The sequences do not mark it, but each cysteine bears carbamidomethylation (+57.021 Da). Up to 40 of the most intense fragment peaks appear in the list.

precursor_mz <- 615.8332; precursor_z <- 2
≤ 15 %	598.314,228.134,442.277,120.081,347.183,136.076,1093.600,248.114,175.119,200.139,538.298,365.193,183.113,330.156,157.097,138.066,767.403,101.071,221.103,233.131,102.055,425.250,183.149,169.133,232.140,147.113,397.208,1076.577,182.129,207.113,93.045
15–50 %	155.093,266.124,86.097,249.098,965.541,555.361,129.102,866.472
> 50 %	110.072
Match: HQVVN[Ammonia-loss]DLPLGR
Certainty: 75%
Close rivals: anything else, probability 25%
Observed mass: 1229.652 Da
Explained peaks: {"175.12": "y1", "232.14": "y2", "442.28": "y4", "555.36": "y5", "767.40": "y7", "866.47": "y8", "965.54": "y9", "1093.60": "y10", "266.12": "b2", "365.19": "b3", "425.25": "y4-NH3", "1076.58": "y10-NH3", "538.30": "y10-H2O(2+)", "248.11": "b2-H2O", "249.10": "b2-NH3", "347.18": "b3-H2O", "200.14": "internal-QV-CO", "228.13": "internal-QV", "86.10": "imm L/I", "101.07": "imm Q", "110.07": "imm H"}

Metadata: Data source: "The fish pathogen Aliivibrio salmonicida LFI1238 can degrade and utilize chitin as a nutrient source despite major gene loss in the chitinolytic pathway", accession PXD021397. Derived from Aliivibrio salmonicida LFI1238. The digest was prepared with trypsin. The peptide ions were fragmented by HCD; the mass spectrometer was Q Exactive.